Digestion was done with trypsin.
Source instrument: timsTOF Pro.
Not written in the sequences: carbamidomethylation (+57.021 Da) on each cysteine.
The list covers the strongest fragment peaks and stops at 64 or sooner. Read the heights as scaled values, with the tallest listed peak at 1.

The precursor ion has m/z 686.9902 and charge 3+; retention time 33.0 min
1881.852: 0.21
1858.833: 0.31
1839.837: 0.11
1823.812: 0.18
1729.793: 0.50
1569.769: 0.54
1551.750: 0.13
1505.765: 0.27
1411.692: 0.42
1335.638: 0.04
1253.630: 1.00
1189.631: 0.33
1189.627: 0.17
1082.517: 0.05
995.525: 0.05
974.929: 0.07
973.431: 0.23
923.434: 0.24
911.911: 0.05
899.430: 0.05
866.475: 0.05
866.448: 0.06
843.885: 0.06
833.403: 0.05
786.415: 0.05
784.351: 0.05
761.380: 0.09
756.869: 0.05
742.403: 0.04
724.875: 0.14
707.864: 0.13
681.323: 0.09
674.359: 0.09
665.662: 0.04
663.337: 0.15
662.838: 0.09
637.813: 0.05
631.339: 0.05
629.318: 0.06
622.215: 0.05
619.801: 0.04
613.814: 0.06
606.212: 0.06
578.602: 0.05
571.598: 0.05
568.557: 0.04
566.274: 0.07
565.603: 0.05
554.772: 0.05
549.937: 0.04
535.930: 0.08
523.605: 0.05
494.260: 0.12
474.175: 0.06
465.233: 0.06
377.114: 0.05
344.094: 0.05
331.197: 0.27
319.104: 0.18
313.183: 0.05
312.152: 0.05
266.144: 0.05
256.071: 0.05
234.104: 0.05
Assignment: LSECGTSAPYM[Oxidation]RPVYPSK (prob. 0.99)
Modifications: oxidation on M11 | Matched intensity: 59% | Cleavages seen: 10 of 17 | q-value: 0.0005
Annotation: y_3 = 331.20 | y_4 = 494.26 | y_10 = 1253.63 | y_11 2+ = 662.84 | y_12 = 1411.69 | y_13 2+ = 756.87 | y_14 = 1569.77 | y_15 = 1729.79 | y_16 = 1858.83 | y_17 2+ = 973.43 | y_3-H2O = 313.18 | y_10-CH4SO = 1189.63 | y_13-CH4SO 2+ = 724.88 | y_14-CH4SO = 1505.77 | y_14-H2O = 1551.75 | b_3-H2O = 312.15 | p-NH3 3+ = 681.32 | CGT internal = 319.10